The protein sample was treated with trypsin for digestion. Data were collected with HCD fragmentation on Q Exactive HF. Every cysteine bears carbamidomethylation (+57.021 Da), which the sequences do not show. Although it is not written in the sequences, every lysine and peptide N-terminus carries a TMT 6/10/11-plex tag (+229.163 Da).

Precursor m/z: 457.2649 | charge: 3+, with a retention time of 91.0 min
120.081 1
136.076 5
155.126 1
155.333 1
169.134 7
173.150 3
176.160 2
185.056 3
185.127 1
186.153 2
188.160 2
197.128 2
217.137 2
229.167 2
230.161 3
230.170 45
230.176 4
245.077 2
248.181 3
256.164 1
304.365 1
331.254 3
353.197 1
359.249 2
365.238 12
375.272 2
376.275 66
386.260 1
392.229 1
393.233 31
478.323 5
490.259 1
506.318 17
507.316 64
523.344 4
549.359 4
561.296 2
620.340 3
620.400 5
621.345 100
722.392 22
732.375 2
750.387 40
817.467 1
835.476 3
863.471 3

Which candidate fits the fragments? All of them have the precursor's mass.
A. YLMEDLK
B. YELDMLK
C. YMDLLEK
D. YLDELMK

D

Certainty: very high
Marked peaks: y1 376.275 | y2 507.316 | y3 620.400 | b1 393.233 | b2 506.318 | b3 621.345 | b4 750.387 | b5 863.471 | y1-NH3 359.249 | b4-H2O 732.375 | a1 365.238 | a2 478.323 | a4 722.392 | a5 835.476 | int DE 245.077 | Imm-Y 136.076 | tag ion 230.170